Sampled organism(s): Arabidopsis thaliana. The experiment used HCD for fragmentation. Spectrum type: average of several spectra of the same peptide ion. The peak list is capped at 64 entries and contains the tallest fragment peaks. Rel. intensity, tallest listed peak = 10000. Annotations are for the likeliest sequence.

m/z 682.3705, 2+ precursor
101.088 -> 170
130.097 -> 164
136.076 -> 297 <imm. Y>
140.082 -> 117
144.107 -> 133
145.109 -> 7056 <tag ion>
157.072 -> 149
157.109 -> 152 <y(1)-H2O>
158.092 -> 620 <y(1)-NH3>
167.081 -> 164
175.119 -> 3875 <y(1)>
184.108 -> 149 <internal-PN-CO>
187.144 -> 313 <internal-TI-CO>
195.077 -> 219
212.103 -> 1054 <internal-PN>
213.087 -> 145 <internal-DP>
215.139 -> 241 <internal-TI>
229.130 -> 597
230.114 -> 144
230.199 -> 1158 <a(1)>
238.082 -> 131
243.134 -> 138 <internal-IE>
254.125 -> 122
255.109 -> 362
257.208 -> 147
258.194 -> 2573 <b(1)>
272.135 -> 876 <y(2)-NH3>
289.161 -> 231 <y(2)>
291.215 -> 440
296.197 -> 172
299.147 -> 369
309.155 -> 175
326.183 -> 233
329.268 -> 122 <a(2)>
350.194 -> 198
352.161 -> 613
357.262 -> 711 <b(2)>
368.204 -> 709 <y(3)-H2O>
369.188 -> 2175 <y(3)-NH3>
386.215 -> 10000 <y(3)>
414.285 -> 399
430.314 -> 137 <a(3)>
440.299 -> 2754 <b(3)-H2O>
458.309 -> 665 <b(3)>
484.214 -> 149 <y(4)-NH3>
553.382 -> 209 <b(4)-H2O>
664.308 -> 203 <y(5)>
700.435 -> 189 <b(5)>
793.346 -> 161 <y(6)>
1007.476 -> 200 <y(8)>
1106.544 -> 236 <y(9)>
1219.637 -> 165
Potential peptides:
1) [iTRAQ4plex]-IVTIEYDPNR: almost certain
Elemental formula: C58[13C]3H98N15[15N]O19; Theoretical neutral mass: 1362.7265 Da; Matched intensity: 87%; Cleavages seen: 8 of 9; Protein's organism: Arabidopsis thaliana